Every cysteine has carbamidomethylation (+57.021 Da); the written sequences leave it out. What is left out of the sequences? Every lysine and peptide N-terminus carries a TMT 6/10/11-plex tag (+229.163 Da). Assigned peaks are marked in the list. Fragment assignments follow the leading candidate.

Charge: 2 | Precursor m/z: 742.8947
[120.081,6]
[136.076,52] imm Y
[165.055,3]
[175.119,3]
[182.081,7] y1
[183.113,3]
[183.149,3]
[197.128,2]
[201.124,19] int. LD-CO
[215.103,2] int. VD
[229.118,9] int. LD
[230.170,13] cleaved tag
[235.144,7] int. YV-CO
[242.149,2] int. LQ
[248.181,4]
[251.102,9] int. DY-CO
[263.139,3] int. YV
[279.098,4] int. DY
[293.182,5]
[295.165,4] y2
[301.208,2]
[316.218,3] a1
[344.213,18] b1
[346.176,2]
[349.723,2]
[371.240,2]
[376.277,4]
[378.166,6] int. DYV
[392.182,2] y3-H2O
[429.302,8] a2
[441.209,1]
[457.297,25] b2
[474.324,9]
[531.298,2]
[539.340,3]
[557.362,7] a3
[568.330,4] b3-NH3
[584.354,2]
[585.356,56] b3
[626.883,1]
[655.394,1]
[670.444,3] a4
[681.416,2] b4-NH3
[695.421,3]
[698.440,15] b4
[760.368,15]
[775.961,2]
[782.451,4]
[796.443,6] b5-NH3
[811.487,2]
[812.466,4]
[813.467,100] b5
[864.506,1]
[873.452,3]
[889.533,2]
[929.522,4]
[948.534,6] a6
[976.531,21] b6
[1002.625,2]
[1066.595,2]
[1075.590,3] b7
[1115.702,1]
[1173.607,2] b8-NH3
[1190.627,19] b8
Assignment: NLQLDYVDLY, 99%
Molecular formula: C66[13C]4H106N13[15N]O21
Theoretical neutral mass: 1483.7762 Da
Precursor error: -0.9 ppm
Bonds covered: 9 of 9
Measured neutral mass: 1483.775 Da
Order not fixed by the main ion series: none

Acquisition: The sample is from Homo sapiens. Recorded for this sample: material: lung tissue; clinical group: never-smoker lung adenocarcinoma without EGFR or ALK alteration; extract: tryptic peptides, high-pH reversed-phase fraction, global proteome; fraction: 12. For digestion, trypsin was used. Note that the data were acquired on Q Exactive with HCD fragmentation.